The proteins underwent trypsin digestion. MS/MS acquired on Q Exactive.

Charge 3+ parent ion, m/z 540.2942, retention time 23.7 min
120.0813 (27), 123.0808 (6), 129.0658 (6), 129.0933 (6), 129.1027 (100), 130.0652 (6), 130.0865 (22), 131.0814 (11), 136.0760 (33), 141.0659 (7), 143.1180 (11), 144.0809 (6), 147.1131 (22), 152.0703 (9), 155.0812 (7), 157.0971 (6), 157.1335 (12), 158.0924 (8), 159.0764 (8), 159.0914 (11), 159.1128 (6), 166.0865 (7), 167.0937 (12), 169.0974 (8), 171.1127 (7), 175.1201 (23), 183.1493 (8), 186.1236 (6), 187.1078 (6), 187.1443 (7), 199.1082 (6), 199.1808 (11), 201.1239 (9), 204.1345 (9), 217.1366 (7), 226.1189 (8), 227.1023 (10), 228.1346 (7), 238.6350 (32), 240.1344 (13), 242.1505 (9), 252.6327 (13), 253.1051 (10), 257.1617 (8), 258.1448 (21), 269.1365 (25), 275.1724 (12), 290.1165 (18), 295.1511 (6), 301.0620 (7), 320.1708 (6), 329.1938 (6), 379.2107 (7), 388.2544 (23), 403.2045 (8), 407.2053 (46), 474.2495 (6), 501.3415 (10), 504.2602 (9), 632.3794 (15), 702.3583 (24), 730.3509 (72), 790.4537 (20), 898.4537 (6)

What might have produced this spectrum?
RYSPPEVSAMILQK
Reliability: 99%

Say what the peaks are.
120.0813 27 unknown
123.0808 6 unknown
129.0658 6 unknown
129.0933 6 unknown
129.1027 100 y1-H2O
130.0652 6 unknown
130.0865 22 y1-NH3
131.0814 11 unknown
136.0760 33 imm. Y
141.0659 7 unknown
143.1180 11 unknown
144.0809 6 unknown
147.1131 22 y1
152.0703 9 unknown
155.0812 7 unknown
157.0971 6 unknown
157.1335 12 unknown
158.0924 8 unknown
159.0764 8 unknown
159.0914 11 unknown
159.1128 6 unknown
166.0865 7 unknown
167.0937 12 unknown
169.0974 8 unknown
171.1127 7 unknown
175.1201 23 unknown
183.1493 8 unknown
186.1236 6 unknown
187.1078 6 unknown
187.1443 7 unknown
199.1082 6 unknown
199.1808 11 unknown
201.1239 9 unknown
204.1345 9 unknown
217.1366 7 unknown
226.1189 8 unknown
227.1023 10 unknown
228.1346 7 unknown
238.6350 32 unknown
240.1344 13 unknown
242.1505 9 unknown
252.6327 13 b4^2
253.1051 10 unknown
257.1617 8 y2-H2O
258.1448 21 y2-NH3
269.1365 25 unknown
275.1724 12 y2
290.1165 18 int(SAM)
295.1511 6 unknown
301.0620 7 unknown
320.1708 6 b2
329.1938 6 unknown
379.2107 7 a3
388.2544 23 y3
403.2045 8 int(SAMI)
407.2053 46 b3
474.2495 6 unknown
501.3415 10 y4
504.2602 9 b4
632.3794 15 y5
702.3583 24 a6
730.3509 72 b6
790.4537 20 y7
898.4537 6 b8-H2O

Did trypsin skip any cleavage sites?
1; cleavage was missed after R1.

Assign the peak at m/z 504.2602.
The annotation at m/z 504.2602 is b4, which stands for the first 4 residues (RYSP), charge 1+.

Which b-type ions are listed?
b2, b3, b4 and b6.